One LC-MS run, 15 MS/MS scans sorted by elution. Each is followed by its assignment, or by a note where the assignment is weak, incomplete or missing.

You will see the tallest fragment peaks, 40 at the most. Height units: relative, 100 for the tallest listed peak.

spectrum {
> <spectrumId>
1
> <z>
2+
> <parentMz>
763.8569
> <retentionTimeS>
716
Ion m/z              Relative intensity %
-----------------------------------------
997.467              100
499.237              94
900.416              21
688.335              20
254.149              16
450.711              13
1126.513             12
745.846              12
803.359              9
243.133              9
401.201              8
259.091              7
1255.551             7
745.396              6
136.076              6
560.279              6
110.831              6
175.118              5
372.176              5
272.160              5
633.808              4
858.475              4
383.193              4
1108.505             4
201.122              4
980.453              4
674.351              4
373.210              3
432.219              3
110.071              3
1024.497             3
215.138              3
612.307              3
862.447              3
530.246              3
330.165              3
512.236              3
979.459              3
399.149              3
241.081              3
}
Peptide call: ASLEEPPDGAGAGAER (0.99)
Formula: C62H99N19O26
Neutral mass: 1525.699 Da
Ions assigned: 997.47 -> y(11), 499.24 -> y(11)(2+), 900.42 -> y(10), 688.34 -> y(8), 254.15 -> b(3)-H2O, 450.71 -> y(10)(2+), 1126.51 -> y(12), 803.36 -> y(9), 243.13 -> int LE, 401.20 -> b(4), 259.09 -> int EE, 1255.55 -> y(13), 560.28 -> y(6), 175.12 -> y(1), 372.18 -> int LEE, 272.16 -> b(3), 383.19 -> b(4)-H2O, 1108.51 -> y(12)-H2O, 201.12 -> int SL, 373.21 -> a(4), 432.22 -> y(4), 215.14 -> int LE-CO, 530.25 -> b(5), 330.17 -> int SLE, 512.24 -> b(5)-H2O, 979.46 -> y(11)-H2O, 241.08 -> int EE-H2O

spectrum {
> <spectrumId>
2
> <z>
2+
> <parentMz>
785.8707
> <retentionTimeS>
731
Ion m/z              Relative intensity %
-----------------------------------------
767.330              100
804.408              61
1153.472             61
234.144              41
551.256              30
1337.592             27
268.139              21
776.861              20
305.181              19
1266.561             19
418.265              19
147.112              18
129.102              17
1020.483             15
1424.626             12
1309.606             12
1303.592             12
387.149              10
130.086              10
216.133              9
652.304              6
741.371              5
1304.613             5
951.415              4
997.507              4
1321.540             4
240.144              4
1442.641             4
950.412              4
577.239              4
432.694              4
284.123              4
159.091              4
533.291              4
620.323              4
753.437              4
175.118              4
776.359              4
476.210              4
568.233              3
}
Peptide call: [-17.0265]-QRPADTDPSSDLASK (0.99)
Formula: C64H103N19O27
Neutral mass: 1569.727 Da
Ions assigned: 767.33 -> b(7), 804.41 -> y(8), 1153.47 -> b(11), 234.14 -> y(2), 551.26 -> b(5), 1337.59 -> b(13), 268.14 -> b(2), 776.86 -> prec-H2O(2+), 305.18 -> y(3), 1266.56 -> b(12), 418.27 -> y(4), 147.11 -> y(1), 129.10 -> y(1)-H2O, 1020.48 -> y(10), 1424.63 -> b(14), 1309.61 -> a(13), 1303.59 -> y(13), 387.15 -> int DPSS, 130.09 -> y(1)-NH3, 216.13 -> y(2)-H2O, 652.30 -> b(6), 951.42 -> b(9), 240.14 -> a(2), 577.24 -> b(11)(2+), 432.69 -> b(8)(2+), 284.12 -> int PAD, 533.29 -> y(5), 620.32 -> y(6), 476.21 -> b(9)(2+), 568.23 -> b(11)-H2O(2+)

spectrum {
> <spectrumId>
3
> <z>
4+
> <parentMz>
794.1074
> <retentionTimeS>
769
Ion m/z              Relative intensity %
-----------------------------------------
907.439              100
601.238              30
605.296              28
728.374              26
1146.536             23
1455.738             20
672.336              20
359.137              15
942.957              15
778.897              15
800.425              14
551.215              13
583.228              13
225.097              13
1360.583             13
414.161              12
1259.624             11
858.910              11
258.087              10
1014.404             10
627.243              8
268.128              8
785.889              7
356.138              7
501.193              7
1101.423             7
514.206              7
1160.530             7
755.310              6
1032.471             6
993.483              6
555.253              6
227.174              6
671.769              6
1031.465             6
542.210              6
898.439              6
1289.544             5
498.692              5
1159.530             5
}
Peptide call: SHMSASPGSGDSSTAPC[+57.0215]TPVIGSSDKPGVEDR (0.99)
Formula: C127H205N39O52S2
Neutral mass: 3172.400 Da
Ions assigned: 907.44 -> y(17)(2+), 601.24 -> b(6), 605.30 -> y(17)(3+), 728.37 -> y(14)(2+), 1146.54 -> y(11), 1455.74 -> y(14), 359.14 -> int PC[+57.0215]T, 942.96 -> y(18)(2+), 778.90 -> y(15)(2+), 800.43 -> y(7), 551.22 -> b(12)(2+), 583.23 -> b(6)-H2O, 225.10 -> b(2), 414.16 -> int PGSGD, 1259.62 -> y(12), 858.91 -> y(16)(2+), 356.14 -> b(3), 501.19 -> int PGSGDS, 1101.42 -> b(12), 514.21 -> b(5), 755.31 -> b(8), 993.48 -> y(19)(2+), 671.77 -> b(15)-H2O(2+), 542.21 -> b(12)-H2O(2+), 498.69 -> b(11)-H2O(2+)

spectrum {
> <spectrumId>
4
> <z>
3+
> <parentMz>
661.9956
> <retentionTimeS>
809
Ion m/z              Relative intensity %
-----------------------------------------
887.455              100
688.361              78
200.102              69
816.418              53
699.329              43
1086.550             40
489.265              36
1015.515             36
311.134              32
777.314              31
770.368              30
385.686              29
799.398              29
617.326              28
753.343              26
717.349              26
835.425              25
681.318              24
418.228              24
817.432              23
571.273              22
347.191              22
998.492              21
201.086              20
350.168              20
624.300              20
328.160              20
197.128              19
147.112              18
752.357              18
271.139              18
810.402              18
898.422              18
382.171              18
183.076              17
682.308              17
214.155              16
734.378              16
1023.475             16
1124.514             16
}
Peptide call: QLAEEQAQAQAQAQAAAEK (0.98)
Formula: C81H134N26O32
Neutral mass: 1982.965 Da
Ions assigned: 887.46 -> y(9), 688.36 -> y(7), 200.10 -> int QA, 816.42 -> y(8), 699.33 -> b(6), 1086.55 -> y(11), 489.27 -> y(5), 1015.52 -> y(10), 770.37 -> b(7), 799.40 -> y(8)-NH3, 617.33 -> y(6), 753.34 -> b(7)-NH3, 681.32 -> b(6)-H2O, 418.23 -> y(4), 571.27 -> b(5), 347.19 -> y(3), 998.49 -> y(10)-NH3, 201.09 -> int AE, 328.16 -> int QAQ, 147.11 -> y(1), 752.36 -> b(7)-H2O, 271.14 -> int AQA, 898.42 -> b(8), 183.08 -> int AE-H2O, 682.31 -> b(6)-NH3, 214.16 -> a(2)

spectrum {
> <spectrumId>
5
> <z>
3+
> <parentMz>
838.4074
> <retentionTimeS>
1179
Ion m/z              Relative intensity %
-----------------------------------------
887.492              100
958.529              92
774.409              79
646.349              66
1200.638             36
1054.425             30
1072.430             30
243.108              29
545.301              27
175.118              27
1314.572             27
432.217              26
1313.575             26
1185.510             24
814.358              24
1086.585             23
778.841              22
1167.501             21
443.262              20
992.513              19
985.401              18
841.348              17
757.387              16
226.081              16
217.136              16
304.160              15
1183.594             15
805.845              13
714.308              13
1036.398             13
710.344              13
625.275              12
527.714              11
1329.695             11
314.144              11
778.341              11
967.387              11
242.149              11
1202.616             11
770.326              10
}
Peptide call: IMQDHSEGSSLQNQALQTLQER (0.99)
Formula: C102H169N33O39S
Neutral mass: 2512.200 Da
Ions assigned: 887.49 -> y(7), 958.53 -> y(8), 774.41 -> y(6), 646.35 -> y(5), 1200.64 -> y(10), 1054.43 -> b(10)-H2O, 1072.43 -> b(10), 243.11 -> int QN, 545.30 -> y(4), 175.12 -> y(1), 1314.57 -> b(12) isotope, 432.22 -> y(3), 1313.58 -> b(12), 1185.51 -> b(11), 1086.59 -> y(9), 1167.50 -> b(11)-H2O, 985.40 -> b(9), 841.35 -> b(7), 757.39 -> y(6)-NH3, 217.14 -> a(2), 304.16 -> y(2), 1183.59 -> y(10)-NH3, 714.31 -> b(13)(2+), 625.28 -> b(5), 527.71 -> b(10)-H2O(2+), 314.14 -> int NQA, 778.34 -> b(14)(2+), 967.39 -> b(9)-H2O, 242.15 -> int LQ

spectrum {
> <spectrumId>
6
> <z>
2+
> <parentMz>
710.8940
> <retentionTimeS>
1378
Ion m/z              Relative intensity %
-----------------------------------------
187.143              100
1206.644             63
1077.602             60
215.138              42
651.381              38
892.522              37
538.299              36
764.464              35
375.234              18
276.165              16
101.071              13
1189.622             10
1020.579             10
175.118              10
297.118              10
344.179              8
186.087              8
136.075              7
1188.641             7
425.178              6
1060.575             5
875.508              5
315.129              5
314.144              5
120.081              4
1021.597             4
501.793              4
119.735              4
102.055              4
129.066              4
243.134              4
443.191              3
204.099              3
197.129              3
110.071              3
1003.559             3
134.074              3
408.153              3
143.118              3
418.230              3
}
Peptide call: TLEGQQLLYVTR (0.99)
Formula: C63H105N17O20
Neutral mass: 1419.773 Da
Ions assigned: 187.14 -> a(2), 1206.64 -> y(10), 1077.60 -> y(9), 215.14 -> b(2), 651.38 -> y(5), 892.52 -> y(7), 538.30 -> y(4), 764.46 -> y(6), 375.23 -> y(3), 276.17 -> y(2), 101.07 -> Imm-Q, 1189.62 -> y(10)-NH3, 1020.58 -> y(8), 175.12 -> y(1), 297.12 -> int EGQ-H2O, 344.18 -> b(3), 186.09 -> int GQ, 136.08 -> Imm-Y, 1188.64 -> y(10)-H2O, 1060.58 -> y(9)-NH3, 315.13 -> int EGQ, 314.14 -> int GQQ, 501.79 -> y(8)-H2O(2+), 102.06 -> Imm-E, 243.13 -> int LE, 197.13 -> b(2)-H2O, 1003.56 -> y(8)-NH3

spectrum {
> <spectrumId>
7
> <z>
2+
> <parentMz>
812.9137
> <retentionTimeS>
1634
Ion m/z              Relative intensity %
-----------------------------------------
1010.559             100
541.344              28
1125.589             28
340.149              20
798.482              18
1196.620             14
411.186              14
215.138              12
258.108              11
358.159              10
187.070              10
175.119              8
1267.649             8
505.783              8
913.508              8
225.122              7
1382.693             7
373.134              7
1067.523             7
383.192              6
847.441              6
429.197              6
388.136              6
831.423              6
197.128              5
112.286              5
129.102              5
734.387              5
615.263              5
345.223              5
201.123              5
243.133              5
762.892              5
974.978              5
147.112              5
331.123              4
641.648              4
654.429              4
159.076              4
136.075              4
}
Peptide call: ELDAADPDGSIPVGLR (0.99)
Formula: C69H113N19O26
Neutral mass: 1623.813 Da
Ions assigned: 1010.56 -> y(10), 541.34 -> y(5), 1125.59 -> y(11), 340.15 -> b(3)-H2O, 798.48 -> y(8), 1196.62 -> y(12), 411.19 -> b(4)-H2O, 215.14 -> a(2), 258.11 -> int DAA, 358.16 -> b(3), 187.07 -> int DA, 175.12 -> y(1), 1267.65 -> y(13), 505.78 -> y(10)(2+), 913.51 -> y(9), 225.12 -> b(2)-H2O, 1382.69 -> y(14), 373.13 -> int DAAD, 429.20 -> b(4), 197.13 -> int PV, 615.26 -> b(6), 345.22 -> y(3), 201.12 -> int SI, 243.13 -> b(2), 654.43 -> y(6), 159.08 -> int DA-CO

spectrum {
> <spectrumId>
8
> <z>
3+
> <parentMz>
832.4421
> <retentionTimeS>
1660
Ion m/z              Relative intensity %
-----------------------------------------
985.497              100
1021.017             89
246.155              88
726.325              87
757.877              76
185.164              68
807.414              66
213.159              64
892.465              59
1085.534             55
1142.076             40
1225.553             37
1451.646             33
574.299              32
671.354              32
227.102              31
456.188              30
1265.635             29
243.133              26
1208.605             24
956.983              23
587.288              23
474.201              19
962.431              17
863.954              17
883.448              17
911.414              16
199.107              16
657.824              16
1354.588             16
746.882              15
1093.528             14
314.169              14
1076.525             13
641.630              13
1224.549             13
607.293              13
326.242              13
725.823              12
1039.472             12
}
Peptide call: VLLEAGEGLVTVTPTTGADGRPDAR (0.99)
Formula: C106H179N31O38
Neutral mass: 2494.304 Da
Ions assigned: 985.50 -> y(20)(2+), 1021.02 -> y(21)(2+), 246.16 -> y(2), 757.88 -> y(15)(2+), 185.16 -> a(2), 807.41 -> y(16)(2+), 213.16 -> b(2), 892.47 -> y(18)(2+), 1085.53 -> y(22)(2+), 1142.08 -> y(23)(2+), 671.35 -> y(6), 243.13 -> int LE, 956.98 -> y(19)(2+), 863.95 -> y(17)(2+), 199.11 -> int TP, 657.82 -> y(13)(2+), 314.17 -> int LEA, 1076.53 -> y(22)-H2O(2+), 607.29 -> y(12)(2+), 326.24 -> b(3)

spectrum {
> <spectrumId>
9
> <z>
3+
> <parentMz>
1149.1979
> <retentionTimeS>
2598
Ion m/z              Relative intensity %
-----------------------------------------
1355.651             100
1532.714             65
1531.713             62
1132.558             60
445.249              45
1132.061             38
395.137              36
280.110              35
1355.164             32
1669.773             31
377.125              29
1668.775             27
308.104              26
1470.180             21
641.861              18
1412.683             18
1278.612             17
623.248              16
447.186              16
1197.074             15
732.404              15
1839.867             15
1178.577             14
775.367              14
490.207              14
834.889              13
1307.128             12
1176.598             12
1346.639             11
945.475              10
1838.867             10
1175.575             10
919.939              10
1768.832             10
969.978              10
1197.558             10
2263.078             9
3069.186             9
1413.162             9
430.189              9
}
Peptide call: C[+57.0215]FSIDNPGYEPEVVAVHPSGDMVAVGGTDGNVR (0.90)
Formula: C147H225N41O51S2
Neutral mass: 3444.572 Da
Ions assigned: 1532.71 -> y(16) isotope, 1531.71 -> y(16), 1132.56 -> y(23)(2+) isotope, 445.25 -> y(4), 1132.06 -> y(23)(2+), 395.14 -> b(3), 280.11 -> a(2), 1355.16 -> y(27)(2+), 1669.77 -> y(17) isotope, 377.13 -> b(3)-H2O, 1668.78 -> y(17), 308.10 -> b(2), 623.25 -> b(5), 447.19 -> int PGYE, 1839.87 -> y(19) isotope, 775.37 -> y(8), 490.21 -> b(4)-H2O, 834.89 -> y(17)(2+), 1346.64 -> y(27)-NH3(2+), 945.48 -> y(10), 1838.87 -> y(19), 1175.58 -> y(12), 919.94 -> y(19)(2+), 2263.08 -> y(23), 430.19 -> int SIDN

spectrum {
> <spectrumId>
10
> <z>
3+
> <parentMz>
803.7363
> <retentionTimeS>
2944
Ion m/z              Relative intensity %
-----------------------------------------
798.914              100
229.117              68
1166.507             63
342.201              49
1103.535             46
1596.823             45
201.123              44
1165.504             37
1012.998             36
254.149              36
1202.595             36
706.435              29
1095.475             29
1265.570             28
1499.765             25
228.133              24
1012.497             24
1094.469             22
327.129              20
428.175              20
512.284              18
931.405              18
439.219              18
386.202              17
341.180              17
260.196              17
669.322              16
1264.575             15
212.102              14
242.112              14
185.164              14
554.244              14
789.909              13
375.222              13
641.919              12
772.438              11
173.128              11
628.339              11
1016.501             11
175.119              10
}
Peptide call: ASLNPNDTPPSIVSEDFLHDLK (0.90)
Formula: C106H165N27O37
Neutral mass: 2408.187 Da
Ions assigned: 798.91 -> y(14)(2+), 1103.54 -> y(9), 1596.82 -> y(14), 1013.00 -> y(18)(2+) isotope, 254.15 -> b(3)-H2O, 1202.60 -> y(10), 1499.77 -> y(13), 1012.50 -> y(18)(2+), 327.13 -> int PND, 428.18 -> int PNDT, 512.28 -> y(4), 386.20 -> b(4), 260.20 -> y(2), 789.91 -> y(14)-H2O(2+), 375.22 -> y(3), 772.44 -> y(6), 1016.50 -> y(8)

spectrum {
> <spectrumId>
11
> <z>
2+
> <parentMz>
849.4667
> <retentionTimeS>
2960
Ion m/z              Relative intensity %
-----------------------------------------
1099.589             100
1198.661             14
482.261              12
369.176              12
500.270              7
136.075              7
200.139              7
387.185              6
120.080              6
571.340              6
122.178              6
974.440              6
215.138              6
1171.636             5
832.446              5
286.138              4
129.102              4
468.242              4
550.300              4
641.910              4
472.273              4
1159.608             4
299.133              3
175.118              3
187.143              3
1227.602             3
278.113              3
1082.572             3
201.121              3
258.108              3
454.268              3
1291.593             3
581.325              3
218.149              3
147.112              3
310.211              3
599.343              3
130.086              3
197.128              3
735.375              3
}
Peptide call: GDITLVPTMNGTLPIR (0.90)
Formula: C74H128N20O23S
Neutral mass: 1696.919 Da
Ions assigned: 1099.59 -> y(10), 1198.66 -> y(11), 482.26 -> b(5)-H2O, 369.18 -> b(4)-H2O, 500.27 -> b(5), 387.19 -> b(4), 571.34 -> a(6), 215.14 -> int IT, 286.14 -> b(3), 550.30 -> y(10)(2+), 472.27 -> a(5), 175.12 -> y(1), 187.14 -> int IT-CO, 1082.57 -> y(10)-NH3, 581.33 -> b(6)-H2O, 310.21 -> int LVP, 599.34 -> b(6), 197.13 -> int VP

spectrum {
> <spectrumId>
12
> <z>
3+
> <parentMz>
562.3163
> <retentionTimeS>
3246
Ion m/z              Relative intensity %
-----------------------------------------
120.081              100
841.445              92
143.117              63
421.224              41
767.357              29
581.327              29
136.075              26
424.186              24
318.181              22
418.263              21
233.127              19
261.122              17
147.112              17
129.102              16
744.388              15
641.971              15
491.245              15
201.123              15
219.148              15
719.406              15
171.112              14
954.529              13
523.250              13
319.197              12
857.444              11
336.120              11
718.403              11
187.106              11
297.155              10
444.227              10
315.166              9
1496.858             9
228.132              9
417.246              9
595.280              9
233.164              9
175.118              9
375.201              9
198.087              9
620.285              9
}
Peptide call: GIFVQSVLPYYVATK (0.99)
Formula: C82H125N17O21
Neutral mass: 1683.927 Da
Ions assigned: 120.08 -> Imm-F, 841.45 -> y(7), 143.12 -> a(2), 421.22 -> y(7)(2+), 581.33 -> y(5), 136.08 -> Imm-Y, 424.19 -> int PYY, 318.18 -> b(3), 418.26 -> y(4), 233.13 -> int PY-CO, 261.12 -> int PY, 147.11 -> y(1), 129.10 -> y(1)-H2O, 744.39 -> y(6), 201.12 -> y(4)-NH3(2+), 171.11 -> b(2), 954.53 -> y(8), 523.25 -> int PYYV, 319.20 -> y(3), 187.11 -> int SV, 297.16 -> int VQS-H2O, 315.17 -> int VQS, 228.13 -> int VQ, 417.25 -> b(4), 375.20 -> int FVQ

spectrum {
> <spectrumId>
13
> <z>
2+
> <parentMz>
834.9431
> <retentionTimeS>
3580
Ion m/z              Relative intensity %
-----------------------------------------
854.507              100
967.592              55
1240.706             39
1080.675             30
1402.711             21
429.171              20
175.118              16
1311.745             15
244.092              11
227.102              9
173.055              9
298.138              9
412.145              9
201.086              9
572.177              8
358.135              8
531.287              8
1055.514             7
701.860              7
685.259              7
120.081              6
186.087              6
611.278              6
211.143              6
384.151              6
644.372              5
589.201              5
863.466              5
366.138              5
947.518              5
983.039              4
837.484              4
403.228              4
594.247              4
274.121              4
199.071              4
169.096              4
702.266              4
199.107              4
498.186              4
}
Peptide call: DGANAC[+57.0215]ILPLLQIDR (0.99)
Formula: C71H121N21O23S
Neutral mass: 1667.872 Da
Ions assigned: 854.51 -> y(7), 967.59 -> y(8), 1240.71 -> y(10), 1080.68 -> y(9), 429.17 -> b(5), 175.12 -> y(1), 1311.75 -> y(11), 244.09 -> b(3), 173.06 -> b(2), 412.15 -> b(5)-NH3, 572.18 -> b(6)-NH3, 358.14 -> b(4), 531.29 -> y(4), 685.26 -> b(7)-NH3, 186.09 -> int AN, 211.14 -> int LP, 644.37 -> y(5), 589.20 -> b(6), 837.48 -> y(7)-NH3, 403.23 -> y(3), 274.12 -> int C[+57.0215]I

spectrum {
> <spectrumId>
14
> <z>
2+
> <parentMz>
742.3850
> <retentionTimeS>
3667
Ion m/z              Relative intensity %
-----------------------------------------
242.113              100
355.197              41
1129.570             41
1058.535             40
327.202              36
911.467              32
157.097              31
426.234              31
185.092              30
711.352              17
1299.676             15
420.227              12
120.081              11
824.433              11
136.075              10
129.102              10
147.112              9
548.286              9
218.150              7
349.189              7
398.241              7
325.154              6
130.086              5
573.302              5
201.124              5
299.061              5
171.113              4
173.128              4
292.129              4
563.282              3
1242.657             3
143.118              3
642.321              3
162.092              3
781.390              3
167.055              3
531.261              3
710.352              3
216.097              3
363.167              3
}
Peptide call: [+42.0106]-AGAIASRM[+15.9949]SFSSLK (0.80); alternatively [+42.0106]-AAGIASRM[+15.9949]SFSSLK (0.10)
Two adjacent residues could be the other way round.
Neutral mass: 1482.755 Da
Ions assigned, taking the likeliest candidate: 242.11 -> b(3), 355.20 -> b(4), 1129.57 -> y(10), 1058.54 -> y(9), 327.20 -> a(4), 426.23 -> b(5), 120.08 -> Imm-F, 129.10 -> y(1)-H2O, 147.11 -> y(1), 398.24 -> a(5), 130.09 -> y(1)-NH3, 201.12 -> int SL, 173.13 -> int SL-CO, 1242.66 -> y(11)

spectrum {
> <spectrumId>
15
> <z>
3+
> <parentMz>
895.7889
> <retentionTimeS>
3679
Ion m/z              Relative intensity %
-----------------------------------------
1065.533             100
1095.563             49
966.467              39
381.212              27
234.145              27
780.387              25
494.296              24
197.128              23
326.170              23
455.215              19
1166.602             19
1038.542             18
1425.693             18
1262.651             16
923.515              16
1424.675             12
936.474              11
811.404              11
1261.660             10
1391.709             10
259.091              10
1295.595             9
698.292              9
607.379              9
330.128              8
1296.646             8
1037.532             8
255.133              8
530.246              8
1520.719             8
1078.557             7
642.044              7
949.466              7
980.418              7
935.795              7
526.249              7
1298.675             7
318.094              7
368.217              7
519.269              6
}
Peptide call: DSDVLLHWVPVEEAGDSTQILFSK (0.99)
Formula: C121H185N29O40
Neutral mass: 2684.345 Da
Ions assigned: 1065.53 -> b(9), 1095.56 -> y(10), 966.47 -> b(8), 381.21 -> y(3), 234.15 -> y(2), 780.39 -> b(7), 494.30 -> y(4), 197.13 -> int VP, 326.17 -> int PVE, 455.22 -> int PVEE, 1166.60 -> y(11), 1038.54 -> y(9), 923.52 -> y(8), 1424.68 -> y(13), 1261.66 -> b(11), 259.09 -> int EE, 607.38 -> y(5), 330.13 -> int EEA, 1037.53 -> a(9), 530.25 -> b(5), 1078.56 -> y(19)(2+), 526.25 -> int PVEEA, 318.09 -> b(3)

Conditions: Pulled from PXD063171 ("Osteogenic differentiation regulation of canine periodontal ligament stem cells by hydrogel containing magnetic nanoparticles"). Sampled organism(s): Canis lupus lupus. Proteins extracted in urea/TEAB with protease inhibitor (EasyPep kit), reduced with TCEP, alkylated with iodoacetamide, digested 3 h, cleaned up, dried and resuspended in 0.1% formic acid; analysed on a Q Exactive. Recorded for this sample: material: periodontal ligament stem cells. Protein digestion was performed with trypsin. The mass spectrometer was Q Exactive.